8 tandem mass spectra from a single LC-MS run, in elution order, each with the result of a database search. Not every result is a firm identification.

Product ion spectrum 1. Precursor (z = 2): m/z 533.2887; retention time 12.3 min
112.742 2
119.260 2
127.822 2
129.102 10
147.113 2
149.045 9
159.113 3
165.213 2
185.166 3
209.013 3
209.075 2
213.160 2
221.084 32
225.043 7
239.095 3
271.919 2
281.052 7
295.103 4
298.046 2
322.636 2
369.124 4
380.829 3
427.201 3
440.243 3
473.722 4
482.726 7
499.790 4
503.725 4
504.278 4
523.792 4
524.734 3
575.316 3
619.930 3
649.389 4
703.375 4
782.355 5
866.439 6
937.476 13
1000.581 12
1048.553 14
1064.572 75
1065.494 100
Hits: none found

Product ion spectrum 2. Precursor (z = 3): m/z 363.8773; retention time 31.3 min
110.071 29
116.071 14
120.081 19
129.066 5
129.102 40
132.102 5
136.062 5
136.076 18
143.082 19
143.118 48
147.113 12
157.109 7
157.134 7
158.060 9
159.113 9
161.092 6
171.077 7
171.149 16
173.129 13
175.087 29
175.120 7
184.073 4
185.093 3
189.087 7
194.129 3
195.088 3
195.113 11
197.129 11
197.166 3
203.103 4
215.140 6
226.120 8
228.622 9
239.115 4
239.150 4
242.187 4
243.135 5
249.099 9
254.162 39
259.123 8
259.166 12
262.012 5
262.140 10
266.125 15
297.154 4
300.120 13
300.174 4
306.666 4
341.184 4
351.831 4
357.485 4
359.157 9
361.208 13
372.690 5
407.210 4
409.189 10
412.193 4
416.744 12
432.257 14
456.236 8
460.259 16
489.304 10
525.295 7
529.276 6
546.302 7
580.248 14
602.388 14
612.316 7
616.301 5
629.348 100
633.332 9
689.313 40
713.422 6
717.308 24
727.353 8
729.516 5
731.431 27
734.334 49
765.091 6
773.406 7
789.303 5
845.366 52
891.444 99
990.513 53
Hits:
* AVSTEIKVDK (prob. 90%)
Protein match: NAD-capped RNA hydrolase NUDT12 (NUDT12, Q9BQG2)
Peaks accounted for: y1 147.113 | y2 262.140 | y3 361.208 | y4 489.304 | y5 602.388 | y6 731.431 | y7 2+ 416.744 | y8 2+ 460.259 | y1-H2O 129.102 | y6-H2O 713.422 | b4-H2O 341.184 | a2 143.118

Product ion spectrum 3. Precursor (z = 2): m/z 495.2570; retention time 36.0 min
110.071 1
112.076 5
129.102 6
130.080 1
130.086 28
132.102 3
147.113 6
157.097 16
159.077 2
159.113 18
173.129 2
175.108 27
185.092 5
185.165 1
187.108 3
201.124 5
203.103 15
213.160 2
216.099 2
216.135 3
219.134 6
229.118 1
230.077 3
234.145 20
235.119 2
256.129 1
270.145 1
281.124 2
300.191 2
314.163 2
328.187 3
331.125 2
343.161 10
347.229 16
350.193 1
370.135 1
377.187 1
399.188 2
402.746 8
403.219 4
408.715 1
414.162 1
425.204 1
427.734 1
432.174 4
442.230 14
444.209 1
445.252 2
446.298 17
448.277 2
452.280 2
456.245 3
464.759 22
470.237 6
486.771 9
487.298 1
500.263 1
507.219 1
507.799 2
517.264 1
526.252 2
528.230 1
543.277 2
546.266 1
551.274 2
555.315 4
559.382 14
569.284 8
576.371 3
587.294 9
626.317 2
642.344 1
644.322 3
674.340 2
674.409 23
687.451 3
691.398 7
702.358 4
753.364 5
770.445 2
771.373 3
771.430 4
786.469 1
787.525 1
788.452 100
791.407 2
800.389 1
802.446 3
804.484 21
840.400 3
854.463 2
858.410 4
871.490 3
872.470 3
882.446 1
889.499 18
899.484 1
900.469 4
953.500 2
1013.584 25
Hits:
* TTLSHCKSL (prob. 90%)
* HPPPASPSSL (prob. 5%)
Protein match: Transmembrane protein 44 (TMEM44, Q2T9K0)
Peaks accounted for, assuming the first: y1 132.102 | y2 219.134 | y3 347.229 | y5 587.294 | b2 203.103 | b4 403.219 | b7 771.373 | b8 858.410 | y2-H2O 201.124 | y5-H2O 569.284 | b2-H2O 185.092 | b7-H2O 753.364 | b7-H2O 2+ 377.187 | b8-H2O 840.400 | a2 175.108 | immonium H 110.071
Likely also present: TTNDIVISK/2 at m/z 495.78, with y1 147.113 | y2 234.145 | b4 432.174 | y4 446.298 | y5 559.382 | b6 644.322 | y6 674.409 | y7 788.452 | y8 889.499

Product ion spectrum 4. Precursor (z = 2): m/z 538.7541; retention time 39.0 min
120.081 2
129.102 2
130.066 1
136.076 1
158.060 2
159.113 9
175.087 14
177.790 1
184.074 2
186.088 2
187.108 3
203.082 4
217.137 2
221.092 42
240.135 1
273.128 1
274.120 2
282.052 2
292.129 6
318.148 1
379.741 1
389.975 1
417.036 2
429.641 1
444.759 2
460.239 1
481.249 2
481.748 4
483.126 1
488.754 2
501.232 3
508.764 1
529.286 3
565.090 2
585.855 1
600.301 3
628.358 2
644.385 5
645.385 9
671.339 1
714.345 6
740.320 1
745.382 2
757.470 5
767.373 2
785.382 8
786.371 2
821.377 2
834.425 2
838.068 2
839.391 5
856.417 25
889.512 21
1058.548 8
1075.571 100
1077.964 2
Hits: unidentified

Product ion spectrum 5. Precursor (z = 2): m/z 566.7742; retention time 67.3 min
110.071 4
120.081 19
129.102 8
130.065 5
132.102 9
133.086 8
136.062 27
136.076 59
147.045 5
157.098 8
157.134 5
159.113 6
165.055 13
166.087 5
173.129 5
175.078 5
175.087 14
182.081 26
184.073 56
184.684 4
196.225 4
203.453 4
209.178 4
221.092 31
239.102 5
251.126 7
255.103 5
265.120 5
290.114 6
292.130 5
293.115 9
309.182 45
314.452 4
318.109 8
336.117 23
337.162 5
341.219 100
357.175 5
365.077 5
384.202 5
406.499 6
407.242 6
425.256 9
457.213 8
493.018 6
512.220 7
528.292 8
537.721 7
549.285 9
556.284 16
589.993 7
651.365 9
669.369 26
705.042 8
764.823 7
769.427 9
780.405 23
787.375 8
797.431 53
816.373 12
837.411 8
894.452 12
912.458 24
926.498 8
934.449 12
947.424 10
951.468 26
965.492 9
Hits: unassigned

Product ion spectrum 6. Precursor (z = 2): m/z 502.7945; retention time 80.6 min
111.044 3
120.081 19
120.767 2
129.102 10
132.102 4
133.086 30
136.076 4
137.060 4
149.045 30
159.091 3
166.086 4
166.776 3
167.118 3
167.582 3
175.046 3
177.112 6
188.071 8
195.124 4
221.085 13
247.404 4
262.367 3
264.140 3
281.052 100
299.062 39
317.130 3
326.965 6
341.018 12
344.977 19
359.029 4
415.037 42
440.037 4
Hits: unidentified

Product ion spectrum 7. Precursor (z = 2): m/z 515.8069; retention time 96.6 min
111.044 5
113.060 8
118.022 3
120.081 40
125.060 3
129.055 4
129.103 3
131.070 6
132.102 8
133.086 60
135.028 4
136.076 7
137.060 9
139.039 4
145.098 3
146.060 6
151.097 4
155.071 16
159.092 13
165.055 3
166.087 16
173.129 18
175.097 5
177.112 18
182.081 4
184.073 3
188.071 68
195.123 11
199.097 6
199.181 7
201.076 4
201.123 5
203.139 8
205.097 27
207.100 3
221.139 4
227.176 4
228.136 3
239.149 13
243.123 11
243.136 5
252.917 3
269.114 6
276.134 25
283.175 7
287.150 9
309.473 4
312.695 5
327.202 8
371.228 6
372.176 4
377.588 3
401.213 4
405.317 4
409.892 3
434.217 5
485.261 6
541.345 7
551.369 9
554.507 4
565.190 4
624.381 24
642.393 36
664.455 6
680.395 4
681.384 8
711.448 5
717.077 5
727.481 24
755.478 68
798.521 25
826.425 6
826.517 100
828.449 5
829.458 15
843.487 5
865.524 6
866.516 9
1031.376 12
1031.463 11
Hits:
* RVTLATIAW (prob. 85%)
* something else (prob. 15%)
Protein match: Glioma pathogenesis-related protein 1 (GLIPR1, P48060)
Peaks accounted for: y1 205.097 | y2 276.134 | b5 541.345 | b6 642.393 | b7 755.478 | b8 826.517 | b2-NH3 239.149 | b6-H2O 624.381 | b6-H2O 2+ 312.695 | a7 727.481 | a8 798.521 | immonium W 159.092

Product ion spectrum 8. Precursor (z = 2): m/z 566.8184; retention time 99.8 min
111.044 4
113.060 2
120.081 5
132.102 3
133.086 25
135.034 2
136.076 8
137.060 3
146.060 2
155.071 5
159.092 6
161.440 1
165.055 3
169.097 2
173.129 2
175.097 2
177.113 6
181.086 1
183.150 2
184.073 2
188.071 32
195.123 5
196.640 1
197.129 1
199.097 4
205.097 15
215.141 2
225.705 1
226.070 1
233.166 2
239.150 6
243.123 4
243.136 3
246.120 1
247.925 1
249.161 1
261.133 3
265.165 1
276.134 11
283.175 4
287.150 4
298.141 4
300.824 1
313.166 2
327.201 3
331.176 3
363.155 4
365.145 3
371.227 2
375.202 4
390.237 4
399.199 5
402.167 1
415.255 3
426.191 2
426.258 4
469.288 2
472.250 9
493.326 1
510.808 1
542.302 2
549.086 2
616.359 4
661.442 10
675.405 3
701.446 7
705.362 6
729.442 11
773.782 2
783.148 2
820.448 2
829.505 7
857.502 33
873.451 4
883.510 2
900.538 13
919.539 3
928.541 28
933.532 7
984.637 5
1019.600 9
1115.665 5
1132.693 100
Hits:
* AQLRFIQAW (prob. 98%)
Protein match: Fermitin family homolog 3 (FERMT3, Q86UX7)
Peaks accounted for: y1 205.097 | y2 276.134 | y6 820.448 | y7 933.532 | b4 469.288 | b5 616.359 | b6 729.442 | b7 857.502 | b8 928.541 | a6 701.446 | a7 829.505 | a8 900.538 | immonium F 120.081 | immonium W 159.092

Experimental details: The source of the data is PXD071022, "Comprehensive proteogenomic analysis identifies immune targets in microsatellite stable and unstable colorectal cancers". Species of origin: Homo sapiens. Conditions of this sample: material: primary tumor tissue (colon); clinical group: gastrointestinal stromal tumor; extract: HLA class I peptides (W6/32 immunoprecipitation). Note that the peptides were measured with no protease digestion. Instrument used: Orbitrap Ascend.